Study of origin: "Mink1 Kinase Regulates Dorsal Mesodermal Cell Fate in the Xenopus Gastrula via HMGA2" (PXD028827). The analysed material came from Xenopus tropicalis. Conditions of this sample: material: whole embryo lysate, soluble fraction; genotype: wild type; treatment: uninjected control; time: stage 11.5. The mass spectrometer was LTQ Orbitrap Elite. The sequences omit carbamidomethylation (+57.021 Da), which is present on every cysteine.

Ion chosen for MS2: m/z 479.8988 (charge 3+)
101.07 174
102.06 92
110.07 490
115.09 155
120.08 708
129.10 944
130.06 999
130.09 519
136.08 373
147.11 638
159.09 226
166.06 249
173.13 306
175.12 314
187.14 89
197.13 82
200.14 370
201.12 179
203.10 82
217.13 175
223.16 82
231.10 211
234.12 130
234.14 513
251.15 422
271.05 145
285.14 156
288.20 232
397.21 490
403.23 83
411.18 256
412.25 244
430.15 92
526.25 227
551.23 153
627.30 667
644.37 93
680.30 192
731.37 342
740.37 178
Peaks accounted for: 102.06 [immonium E], 110.07 [immonium H], 129.10 [y1-H2O+], 130.09 [y1-NH3+], 136.08 [immonium Y], 147.11 [y1+], 159.09 [immonium W], 203.10 [internal TE-CO], 223.16 [a2+], 231.10 [internal TE], 234.14 [y2+], 251.15 [b2+], 397.21 [y3+], 411.18 [b3+], 526.25 [y4+], 627.30 [y5+], 680.30 [b5-H2O+], 740.37 [y6+]
Call: IHCWTLTEYSK
Estimated confidence: near certain
Modifications: only the fixed ones | Chemical formula: C65H96N16O19S | Precursor mass error: -0.9 ppm | Bond coverage: 8 of 10 | Stretches of unproven order: I1-H2, W4-T5